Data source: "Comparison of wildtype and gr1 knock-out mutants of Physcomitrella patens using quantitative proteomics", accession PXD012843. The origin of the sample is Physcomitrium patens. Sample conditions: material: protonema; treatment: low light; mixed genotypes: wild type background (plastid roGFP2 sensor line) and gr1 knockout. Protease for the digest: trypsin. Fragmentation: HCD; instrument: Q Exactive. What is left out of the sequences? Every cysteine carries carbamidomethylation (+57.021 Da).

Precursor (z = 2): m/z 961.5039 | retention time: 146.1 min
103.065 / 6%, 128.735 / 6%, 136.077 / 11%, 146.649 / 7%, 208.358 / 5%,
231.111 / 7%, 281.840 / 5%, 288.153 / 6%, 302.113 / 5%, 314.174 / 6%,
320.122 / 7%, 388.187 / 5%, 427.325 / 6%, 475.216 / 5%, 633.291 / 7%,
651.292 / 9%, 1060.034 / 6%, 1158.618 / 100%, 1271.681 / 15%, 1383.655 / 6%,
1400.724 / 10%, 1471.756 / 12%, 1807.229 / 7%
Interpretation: YSSLAELPEGSVVGSASLR
Match probability: 60%
Not ruled out: another sequence or form (prob. 40%)
Labelled peaks: 1271.681 is y13, 1400.724 is y14 +E, 1471.756 is y15 +A, 651.292 is b6, 320.122 is b3-H2O, 288.153 is int(SSL), 136.077 is immonium Y